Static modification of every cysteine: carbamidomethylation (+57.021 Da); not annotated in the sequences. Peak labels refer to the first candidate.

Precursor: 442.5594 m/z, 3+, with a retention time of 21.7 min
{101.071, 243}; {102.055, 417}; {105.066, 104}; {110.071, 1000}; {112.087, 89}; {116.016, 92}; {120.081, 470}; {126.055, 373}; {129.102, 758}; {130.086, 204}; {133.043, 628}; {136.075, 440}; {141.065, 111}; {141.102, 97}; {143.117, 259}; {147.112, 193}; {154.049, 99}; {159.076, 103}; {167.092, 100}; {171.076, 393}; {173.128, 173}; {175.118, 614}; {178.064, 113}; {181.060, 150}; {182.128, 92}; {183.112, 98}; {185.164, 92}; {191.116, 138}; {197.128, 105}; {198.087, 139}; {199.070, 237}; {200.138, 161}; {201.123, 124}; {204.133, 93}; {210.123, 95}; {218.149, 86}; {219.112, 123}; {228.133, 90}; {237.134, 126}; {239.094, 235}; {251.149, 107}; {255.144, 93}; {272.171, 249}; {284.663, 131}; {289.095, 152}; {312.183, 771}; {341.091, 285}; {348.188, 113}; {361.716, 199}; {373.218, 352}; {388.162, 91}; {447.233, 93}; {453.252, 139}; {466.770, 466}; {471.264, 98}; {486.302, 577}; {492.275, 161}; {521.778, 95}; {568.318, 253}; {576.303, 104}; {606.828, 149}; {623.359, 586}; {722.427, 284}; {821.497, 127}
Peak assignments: {"110.07": "imm(H)", "312.18": "y(5)++", "133.04": "imm(C(cam))", "175.12": "y(1)", "623.36": "y(5)", "486.30": "y(4)", "466.77": "y(8)-NH3++", "102.06": "a(1)", "373.22": "y(3)", "722.43": "y(6)", "272.17": "y(2)", "101.07": "imm(Q)", "199.07": "b(2)-H2O", "361.72": "y(6)++", "821.50": "y(7)", "255.14": "y(2)-NH3", "388.16": "internal CQV", "112.09": "imm(R-NH3)"}
Proposed peptide: ESCQVVHLTPR
Reliability: 0.99
Monoisotopic mass: 1324.6558 Da; Precursor error: +0.5 ppm; Share of listed intensity explained: 47%; Bond coverage: 7 of 10; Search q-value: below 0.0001; Observed mass: 1324.656 Da; Order taken from the database: E1-Q4

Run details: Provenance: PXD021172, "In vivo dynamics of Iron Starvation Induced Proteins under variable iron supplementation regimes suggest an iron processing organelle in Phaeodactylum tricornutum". Taxon: Phaeodactylum tricornutum. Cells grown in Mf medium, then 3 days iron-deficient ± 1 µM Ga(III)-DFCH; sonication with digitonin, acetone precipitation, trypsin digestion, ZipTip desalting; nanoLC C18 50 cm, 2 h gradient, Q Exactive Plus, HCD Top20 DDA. Sample details: material: cells. Proteolysis was carried out with trypsin. Mass spectrometer used: Q Exactive Plus.